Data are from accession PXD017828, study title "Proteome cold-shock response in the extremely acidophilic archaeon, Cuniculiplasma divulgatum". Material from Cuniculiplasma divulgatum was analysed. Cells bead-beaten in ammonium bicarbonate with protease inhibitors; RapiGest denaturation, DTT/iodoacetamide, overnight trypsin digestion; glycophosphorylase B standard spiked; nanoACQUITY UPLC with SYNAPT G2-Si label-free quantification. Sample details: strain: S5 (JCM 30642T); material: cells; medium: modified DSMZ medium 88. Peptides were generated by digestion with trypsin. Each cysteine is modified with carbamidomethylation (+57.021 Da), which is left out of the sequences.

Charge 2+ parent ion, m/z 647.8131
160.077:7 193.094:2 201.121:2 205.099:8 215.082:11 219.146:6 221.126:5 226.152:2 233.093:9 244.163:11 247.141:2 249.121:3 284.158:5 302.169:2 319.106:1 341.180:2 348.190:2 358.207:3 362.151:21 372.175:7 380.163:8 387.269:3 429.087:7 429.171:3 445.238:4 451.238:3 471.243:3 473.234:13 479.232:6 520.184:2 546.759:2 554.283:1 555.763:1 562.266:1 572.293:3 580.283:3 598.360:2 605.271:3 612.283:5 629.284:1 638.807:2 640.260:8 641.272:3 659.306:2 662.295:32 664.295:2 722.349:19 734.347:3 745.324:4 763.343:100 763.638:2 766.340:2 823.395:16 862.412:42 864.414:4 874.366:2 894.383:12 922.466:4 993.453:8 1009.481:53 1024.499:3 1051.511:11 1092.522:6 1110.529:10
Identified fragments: 473.234 y4+; 734.347 y6+ +NF; 894.383 y7+ +C; 993.453 y8+ +V; 1092.522 y9+ +V; 546.759 y9++; 302.169 b3+ +TTV; 284.158 b3-H2O+; 638.807 precursor-H2O++
Best candidate: TTVVCNFPNDK
Estimated confidence: very likely
Mods: only the fixed ones | Intensity explained: 10% | Bond coverage: 5 of 10 | Neutral mass: 1293.612 Da